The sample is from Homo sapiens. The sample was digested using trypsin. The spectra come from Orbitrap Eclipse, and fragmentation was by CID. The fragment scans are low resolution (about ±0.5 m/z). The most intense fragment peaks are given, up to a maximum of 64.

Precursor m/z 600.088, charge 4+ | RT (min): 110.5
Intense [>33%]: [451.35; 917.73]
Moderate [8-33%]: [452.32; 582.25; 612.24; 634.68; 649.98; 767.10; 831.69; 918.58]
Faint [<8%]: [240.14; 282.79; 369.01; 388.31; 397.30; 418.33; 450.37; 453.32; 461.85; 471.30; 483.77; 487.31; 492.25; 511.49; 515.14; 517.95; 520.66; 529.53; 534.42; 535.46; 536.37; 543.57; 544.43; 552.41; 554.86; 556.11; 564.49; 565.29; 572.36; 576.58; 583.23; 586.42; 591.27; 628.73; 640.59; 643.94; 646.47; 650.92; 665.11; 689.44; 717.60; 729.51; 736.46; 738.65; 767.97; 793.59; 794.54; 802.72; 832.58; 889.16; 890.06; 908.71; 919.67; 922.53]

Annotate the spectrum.
* 282.79 = y2^2+
* 451.35 = y1
* 452.32 = y1 M+1
* 564.49 = y2
* 646.47 = b3
* 717.60 = b9^2+
* 738.65 = y10^2+
* 767.10 = b10^2+
* 831.69 = b11^2+
* 889.16 = b12^2+
* 917.73 = b13^2+
* 922.53 = b5

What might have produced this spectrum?
[+304.2071]-LDIFEFLNHVEDGLK[+304.2071] (confident)

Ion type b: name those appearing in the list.
b3, b5, b9, b10, b11, b12 and b13.